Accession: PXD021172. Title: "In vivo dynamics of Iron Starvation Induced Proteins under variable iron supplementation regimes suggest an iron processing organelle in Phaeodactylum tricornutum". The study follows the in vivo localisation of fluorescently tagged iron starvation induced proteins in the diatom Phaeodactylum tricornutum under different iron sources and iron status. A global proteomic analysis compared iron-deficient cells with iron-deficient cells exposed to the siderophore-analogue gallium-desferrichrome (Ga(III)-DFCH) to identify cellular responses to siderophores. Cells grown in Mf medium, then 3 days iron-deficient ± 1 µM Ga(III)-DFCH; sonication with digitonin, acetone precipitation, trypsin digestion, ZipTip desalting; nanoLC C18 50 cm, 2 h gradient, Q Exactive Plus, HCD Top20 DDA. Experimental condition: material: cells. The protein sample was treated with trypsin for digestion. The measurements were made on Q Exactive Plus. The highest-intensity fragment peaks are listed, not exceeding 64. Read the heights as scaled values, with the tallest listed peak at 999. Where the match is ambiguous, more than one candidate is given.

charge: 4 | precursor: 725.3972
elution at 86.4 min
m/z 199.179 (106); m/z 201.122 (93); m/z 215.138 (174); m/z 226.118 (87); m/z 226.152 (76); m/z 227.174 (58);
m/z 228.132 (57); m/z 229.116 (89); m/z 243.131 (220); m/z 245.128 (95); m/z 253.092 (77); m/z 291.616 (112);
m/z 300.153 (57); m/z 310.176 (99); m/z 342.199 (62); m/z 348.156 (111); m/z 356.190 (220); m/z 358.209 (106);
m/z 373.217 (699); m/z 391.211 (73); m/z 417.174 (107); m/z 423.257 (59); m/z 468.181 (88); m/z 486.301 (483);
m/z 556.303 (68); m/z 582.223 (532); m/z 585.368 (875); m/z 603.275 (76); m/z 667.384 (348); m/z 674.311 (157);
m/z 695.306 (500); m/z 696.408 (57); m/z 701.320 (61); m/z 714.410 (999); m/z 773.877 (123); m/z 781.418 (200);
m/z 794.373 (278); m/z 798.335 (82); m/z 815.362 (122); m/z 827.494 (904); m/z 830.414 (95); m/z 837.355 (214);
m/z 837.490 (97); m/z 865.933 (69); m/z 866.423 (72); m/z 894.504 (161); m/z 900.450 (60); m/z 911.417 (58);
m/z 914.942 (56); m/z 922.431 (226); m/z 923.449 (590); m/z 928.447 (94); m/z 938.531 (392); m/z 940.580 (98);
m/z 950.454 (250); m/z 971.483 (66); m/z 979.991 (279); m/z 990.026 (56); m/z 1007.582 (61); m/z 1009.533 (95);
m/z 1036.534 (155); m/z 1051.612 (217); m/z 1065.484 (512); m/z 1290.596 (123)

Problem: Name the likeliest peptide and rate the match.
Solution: KPDFDAYIDPQKQLADLIIEVLPTR
Conf.: 99%

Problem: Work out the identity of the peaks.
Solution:
714.410 y6
827.494 y7
585.368 y5
373.217 y3
923.449 b16^2
1065.484 b9
486.301 y4
979.991 b17^2
950.454 b8
243.131 int. IE
356.190 y3-NH3
215.138 int. IE-CO
674.311 b6
1036.534 b18^2
773.877 b13^2
1290.596 b11
199.179 int. LI-CO
940.580 y8
830.414 b14^2
201.122 int. ID-CO
229.116 int. ID
226.118 int. PQ
226.152 b2
603.275 b5
865.933 b15^2
971.483 b17-NH3^2
342.199 int. DLI
227.174 int. LI
300.153 int. LAD
914.942 b16-NH3^2
Probably mixed in: HDSQNLVQPGFDGLNNLITGLPFLYK [z=4] - b2 253.092, y2 310.176, y3 423.257, b4 468.181, b5 582.223, b6 695.306, b7 794.373, b8 922.431, y8 938.531, y9 1051.612